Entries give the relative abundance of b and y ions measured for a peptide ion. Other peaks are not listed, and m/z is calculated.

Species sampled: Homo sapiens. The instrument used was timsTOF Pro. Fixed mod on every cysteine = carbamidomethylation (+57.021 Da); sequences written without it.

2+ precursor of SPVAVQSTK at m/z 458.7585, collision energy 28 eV
248.160|4 (y2)
284.160|8 (b3)
335.193|16 (y3)
355.198|5 (b4)
454.266|8 (b5)
463.251|22 (y4)
562.320|38 (y5)
582.325|5 (b6)
633.357|100 (y6)
669.357|5 (b7)
732.425|36 (y7)
770.404|5 (b8)
829.478|6 (y8)

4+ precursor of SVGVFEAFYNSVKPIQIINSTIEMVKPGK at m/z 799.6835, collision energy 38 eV
244.129|100 (b3)
301.187|39 (y3)
528.350|22 (y5)
659.391|24 (y6)
788.433|46 (y7)
837.414|25 (b8)
901.518|53 (y8)
940.501|27 (b17 2+)
1002.565|23 (y9)
1180.156|53 (y21 2+)
1203.640|33 (y11)
1204.647|29 (b22 2+)

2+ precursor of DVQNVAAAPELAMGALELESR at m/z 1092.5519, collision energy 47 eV
457.204|53 (b4)
556.273|100 (b5)
769.384|74 (b8)
817.441|38 (y7)
866.437|23 (b9)
874.463|76 (y8)
1005.503|55 (y9)
1415.720|75 (y13)
1557.794|54 (y15)

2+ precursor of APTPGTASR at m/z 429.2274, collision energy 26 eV
333.188|67 (y3)
367.198|14 (b4)
434.236|28 (y4)
491.257|44 (y5)
588.310|100 (y6)
596.304|32 (b7)
689.358|28 (y7)
786.410|29 (y8)

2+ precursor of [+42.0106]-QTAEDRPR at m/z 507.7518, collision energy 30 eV
272.124|15 (b2)
272.172|87 (y2)
672.342|39 (y5)
743.332|100 (b6)
743.379|44 (y6)

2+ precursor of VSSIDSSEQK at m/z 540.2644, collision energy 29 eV
275.171|34 (y2)
491.246|44 (y4)
502.251|33 (b5)
578.278|42 (y5)
589.283|37 (b6)
693.305|100 (y6)
806.389|40 (y7)
893.421|59 (y8)
980.453|37 (y9)

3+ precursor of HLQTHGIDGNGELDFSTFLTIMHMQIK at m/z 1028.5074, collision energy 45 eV
379.209|79 (b3)
480.257|75 (b4)
519.296|43 (y4)
565.771|99 (b11 2+)
617.315|69 (b5)
630.292|64 (b12 2+)
656.355|44 (y5)
674.337|59 (b6)
686.834|45 (b13 2+)
725.383|72 (y12 2+)
744.347|52 (b14 2+)
787.395|79 (y6)
787.421|47 (b7)
861.398|69 (b16 2+)
900.479|75 (y7)
902.448|100 (b8)
912.973|67 (y15 2+)
1001.527|45 (y8)
1041.998|79 (b19 2+)
1091.537|56 (y19 2+)
1092.521|56 (b20 2+)
1114.611|32 (y9)
1149.051|52 (y20 2+)
1214.584|50 (b22 2+)
1261.680|19 (y10)
1362.727|66 (y11)
1417.186|34 (y25 2+)
1449.759|29 (y12)

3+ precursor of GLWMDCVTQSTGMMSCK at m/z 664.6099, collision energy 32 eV
307.143|100 (y2)
357.192|97 (b3)
394.175|89 (y3)
525.216|95 (y4)
656.256|73 (y5)
713.278|80 (y6)
814.326|59 (y7)
818.319|55 (y14 2+)
862.359|9 (b7)
901.358|76 (y8)
1029.416|9 (y9)
1130.464|57 (y10)

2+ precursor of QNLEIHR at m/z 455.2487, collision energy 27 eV
312.178|35 (y2)
356.193|87 (b3)
425.262|61 (y3)
554.305|62 (y4)
667.389|100 (y5)
735.378|13 (b6)
781.432|43 (y6)

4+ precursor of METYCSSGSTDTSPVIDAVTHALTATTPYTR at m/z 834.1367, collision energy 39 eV
362.138|80 (b3)
525.201|54 (b4)
536.283|59 (y4)
616.325|67 (y11 2+)
666.849|59 (y12 2+)
685.232|59 (b5)
738.378|88 (y6)
772.264|68 (b6)
809.415|43 (y7)
865.957|100 (y16 2+)
910.463|65 (y8)
915.491|85 (y17 2+)
964.018|57 (y18 2+)
1007.534|52 (y19 2+)
1023.547|18 (y9)
1058.058|28 (y20 2+)
1094.584|45 (y10)
1115.571|70 (y21 2+)
1431.759|71 (y13)

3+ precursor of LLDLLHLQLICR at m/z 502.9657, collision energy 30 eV
335.150|100 (y2)
342.202|33 (b3)
448.234|55 (y3)
470.263|75 (y7 2+)
526.805|42 (y8 2+)
561.318|41 (y4)
583.347|48 (y9 2+)
640.861|57 (y10 2+)
689.376|55 (y5)
697.403|29 (y11 2+)
705.429|52 (b6)
802.460|72 (y6)
939.519|37 (y7)
1165.687|44 (y9)